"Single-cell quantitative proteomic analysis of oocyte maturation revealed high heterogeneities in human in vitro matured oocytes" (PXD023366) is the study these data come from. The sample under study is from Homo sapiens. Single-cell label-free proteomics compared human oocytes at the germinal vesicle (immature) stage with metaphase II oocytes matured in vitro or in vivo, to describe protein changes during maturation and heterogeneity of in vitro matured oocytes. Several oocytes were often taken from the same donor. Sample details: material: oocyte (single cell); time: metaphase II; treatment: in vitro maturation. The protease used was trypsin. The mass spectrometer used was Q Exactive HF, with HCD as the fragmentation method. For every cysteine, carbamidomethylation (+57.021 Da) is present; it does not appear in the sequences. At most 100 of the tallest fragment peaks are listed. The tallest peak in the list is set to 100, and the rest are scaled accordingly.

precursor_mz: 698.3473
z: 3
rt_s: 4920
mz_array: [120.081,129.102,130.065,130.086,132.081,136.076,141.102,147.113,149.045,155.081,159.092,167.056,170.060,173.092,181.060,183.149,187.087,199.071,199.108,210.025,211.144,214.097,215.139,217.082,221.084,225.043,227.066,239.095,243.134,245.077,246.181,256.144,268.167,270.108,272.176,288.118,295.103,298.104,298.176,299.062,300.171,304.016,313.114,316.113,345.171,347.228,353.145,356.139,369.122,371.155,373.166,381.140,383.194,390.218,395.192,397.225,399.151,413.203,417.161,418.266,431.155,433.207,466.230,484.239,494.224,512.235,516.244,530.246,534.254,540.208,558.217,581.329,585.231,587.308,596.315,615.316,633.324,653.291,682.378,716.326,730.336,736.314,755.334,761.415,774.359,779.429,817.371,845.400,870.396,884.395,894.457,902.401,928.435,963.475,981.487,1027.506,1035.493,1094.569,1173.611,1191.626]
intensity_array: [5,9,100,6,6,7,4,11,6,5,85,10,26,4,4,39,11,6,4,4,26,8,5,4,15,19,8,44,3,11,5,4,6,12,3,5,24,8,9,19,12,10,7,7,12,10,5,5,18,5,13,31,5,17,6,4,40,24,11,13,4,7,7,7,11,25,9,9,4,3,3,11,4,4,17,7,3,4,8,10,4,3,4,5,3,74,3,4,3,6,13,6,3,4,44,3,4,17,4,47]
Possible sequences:
1. EDATIWWPLSDPTYATVK, probability 0.99
Modified residues: none; Share of listed intensity explained: 59%; Backbone bonds with an ion: 16 of 17; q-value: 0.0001; Source protein: Inactive protein-arginine deiminase type-6 (PADI6, Q6TGC4); Position in protein: 69-86; Residues the ladder does not order: E1-D2
Ions assigned:
129.102: y1-H2O
130.086: y1-NH3
136.076: Imm-Y
147.113: y1
155.081: int AT-H2O
159.092: Imm-W
173.092: int AT
183.149: int PL-CO
199.108: int PT
211.144: int PL
215.139: int TI
217.082: a2
227.066: b2-H2O
245.077: b2
246.181: y2
272.176: int IW-CO
288.118: a3
298.104: b3-H2O
298.176: int PLS
300.171: int IW
316.113: b3
345.171: int WW-CO
347.228: y3
373.166: int WW
390.218: y7++
397.225: int WPL
399.151: b4-H2O
413.203: int PLSD
417.161: b4
418.266: y4
433.207: int PTYA
512.235: b5-H2O
530.246: b5
534.254: int PTYAT
581.329: y5
587.308: y11-H2O++
596.315: y11++
633.324: int PTYATV
682.378: y6
716.326: b6
761.415: y7-H2O
779.429: y7
884.395: b7-H2O
894.457: y8
902.401: b7
963.475: y9-H2O
981.487: y9
1094.569: y10
1173.611: y11-H2O
1191.626: y11